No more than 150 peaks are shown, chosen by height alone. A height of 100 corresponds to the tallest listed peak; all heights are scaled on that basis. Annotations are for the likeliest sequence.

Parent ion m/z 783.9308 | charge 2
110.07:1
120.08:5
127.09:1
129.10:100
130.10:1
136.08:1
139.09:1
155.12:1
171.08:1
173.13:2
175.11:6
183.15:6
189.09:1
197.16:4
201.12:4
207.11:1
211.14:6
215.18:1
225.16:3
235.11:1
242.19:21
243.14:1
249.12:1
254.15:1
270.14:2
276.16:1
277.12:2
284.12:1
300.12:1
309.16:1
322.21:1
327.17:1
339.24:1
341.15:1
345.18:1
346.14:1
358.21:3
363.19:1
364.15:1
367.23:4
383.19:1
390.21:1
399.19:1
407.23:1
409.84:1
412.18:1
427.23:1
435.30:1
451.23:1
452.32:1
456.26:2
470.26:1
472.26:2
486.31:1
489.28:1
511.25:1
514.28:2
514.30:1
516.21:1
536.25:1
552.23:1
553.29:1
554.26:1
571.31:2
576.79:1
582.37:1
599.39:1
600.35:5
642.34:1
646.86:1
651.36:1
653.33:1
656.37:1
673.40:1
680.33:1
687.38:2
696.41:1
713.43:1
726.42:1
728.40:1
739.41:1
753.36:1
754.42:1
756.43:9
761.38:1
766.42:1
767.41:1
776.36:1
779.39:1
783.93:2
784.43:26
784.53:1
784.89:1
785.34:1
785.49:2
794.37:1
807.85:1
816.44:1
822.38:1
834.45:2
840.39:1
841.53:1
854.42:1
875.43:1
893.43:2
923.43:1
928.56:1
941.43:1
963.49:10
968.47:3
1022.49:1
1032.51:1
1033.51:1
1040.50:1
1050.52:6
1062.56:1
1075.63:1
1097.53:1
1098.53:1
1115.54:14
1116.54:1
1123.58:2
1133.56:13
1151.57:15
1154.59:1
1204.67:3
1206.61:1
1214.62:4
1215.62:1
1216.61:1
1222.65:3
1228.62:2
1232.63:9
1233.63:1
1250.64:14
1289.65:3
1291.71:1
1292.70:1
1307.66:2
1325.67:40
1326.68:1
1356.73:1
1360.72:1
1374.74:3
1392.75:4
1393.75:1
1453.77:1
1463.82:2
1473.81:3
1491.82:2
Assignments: [(175.11, "y2"), (276.16, "y3"), (363.19, "y4"), (854.42, "y8"), (968.47, "y9"), (1115.54, "y10"), (1228.62, "y11"), (1325.67, "y12"), (1453.77, "y13"), (242.19, "b2"), (339.24, "b3"), (452.32, "b4"), (599.39, "b5"), (713.43, "b6"), (841.53, "b7"), (928.56, "b8"), (1075.63, "b9"), (1204.67, "b10"), (1291.71, "b11"), (1392.75, "b12"), (1491.82, "b13"), (345.18, "y4-H2O"), (1097.53, "y10-H2O"), (1307.66, "y12-H2O"), (225.16, "b2-NH3"), (322.21, "b3-NH3"), (435.30, "b4-NH3"), (582.37, "b5-NH3"), (696.41, "b6-NH3"), (1374.74, "b12-H2O"), (1473.81, "b13-H2O"), (1463.82, "a13"), (783.93, "prec++"), (346.14, "int(SFE-H2O)"), (358.21, "int(PLF)"), (364.15, "int(SFE)"), (390.21, "int(FNK)"), (472.26, "int(PLFN)"), (486.31, "int(KPLF)"), (600.35, "int(PLFNK)"), (687.38, "int(PLFNKS)"), (120.08, "F immonium"), (1116.54, "y10 isotope"), (1292.70, "b11 isotope"), (1326.68, "y12 isotope"), (1393.75, "b12 isotope")]
Interpretation: LKPLFNKSFESTVG
Assignment confidence: almost certain, 99%
PTMs: none
Elemental formula: C73H115N17O21
Calculated monoisotopic mass: 1565.8453 Da
Matched intensity: 32%
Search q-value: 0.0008
Source protein: Cation-dependent mannose-6-phosphate receptor (M6PR, P20645)
Location: 52-65
Taxon: Homo sapiens

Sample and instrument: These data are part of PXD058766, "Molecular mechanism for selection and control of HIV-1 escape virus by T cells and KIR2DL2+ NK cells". The study covers Homo sapiens and Human immunodeficiency virus 1. Experimental condition: strain: CD4.221-C*12:02; material: B lymphoblastoid cells; treatment: HIV-1 NL4-3 PolV472A infection; genotype: virus Pol V472A mutant; time: 3 days post infection; extract: HLA class I peptides (W6/32 immunoprecipitation); fraction: odd fraction pool. Measurement was carried out with no protease digestion. Source instrument: Q Exactive HF.